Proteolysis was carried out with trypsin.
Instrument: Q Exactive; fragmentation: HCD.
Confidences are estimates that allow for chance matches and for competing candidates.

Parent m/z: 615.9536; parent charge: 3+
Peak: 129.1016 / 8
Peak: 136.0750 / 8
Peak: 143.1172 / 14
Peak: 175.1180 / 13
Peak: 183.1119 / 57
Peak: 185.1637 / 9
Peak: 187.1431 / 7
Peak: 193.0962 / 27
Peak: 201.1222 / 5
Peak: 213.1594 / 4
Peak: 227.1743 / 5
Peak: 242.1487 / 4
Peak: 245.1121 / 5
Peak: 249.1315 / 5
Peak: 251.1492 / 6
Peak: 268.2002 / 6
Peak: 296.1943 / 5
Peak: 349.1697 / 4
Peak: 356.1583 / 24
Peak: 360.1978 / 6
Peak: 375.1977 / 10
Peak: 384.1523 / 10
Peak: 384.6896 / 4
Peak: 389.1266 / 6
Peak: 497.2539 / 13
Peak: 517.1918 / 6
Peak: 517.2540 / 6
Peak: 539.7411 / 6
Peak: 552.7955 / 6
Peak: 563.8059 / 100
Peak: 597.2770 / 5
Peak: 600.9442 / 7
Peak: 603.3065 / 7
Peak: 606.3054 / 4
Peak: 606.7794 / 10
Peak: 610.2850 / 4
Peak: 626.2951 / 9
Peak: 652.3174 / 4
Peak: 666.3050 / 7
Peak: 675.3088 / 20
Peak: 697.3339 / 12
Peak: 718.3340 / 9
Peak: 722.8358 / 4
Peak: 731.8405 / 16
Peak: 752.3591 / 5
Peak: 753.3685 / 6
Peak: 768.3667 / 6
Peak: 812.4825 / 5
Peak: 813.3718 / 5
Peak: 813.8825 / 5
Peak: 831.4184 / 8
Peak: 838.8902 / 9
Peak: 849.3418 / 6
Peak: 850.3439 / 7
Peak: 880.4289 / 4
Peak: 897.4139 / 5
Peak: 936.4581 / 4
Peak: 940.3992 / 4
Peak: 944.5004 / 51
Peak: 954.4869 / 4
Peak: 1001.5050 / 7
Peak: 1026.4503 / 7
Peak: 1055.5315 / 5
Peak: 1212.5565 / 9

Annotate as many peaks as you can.
175.1180  y1 +R
360.1978  y3 +NA
497.2539  y4 +H
249.1315  y4++
626.2951  y5 +E
697.3339  y6 +A
349.1697  y6++
768.3667  y7 +A
384.6896  y7++
897.4139  y8 +E
1026.4503  y9 +E
1212.5565  y11 +SV
606.7794  y11++
731.8405  y13++ +LH
813.3718  y14++ +Y
384.1523  b2 +(+57.02)-YY
539.7411  b8++
675.3088  b11++ +AAE
722.8358  y13-H2O++
193.0962  a1
356.1583  a2
136.0750  imm Y

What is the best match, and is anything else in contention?
(+57.02)-YYLHSVEEAAEHNAR
Estimated confidence: probable, 85%

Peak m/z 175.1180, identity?
The signal at m/z 175.1180 corresponds to y1, namely the last residue (R), charge 1+.

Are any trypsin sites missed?
Zero.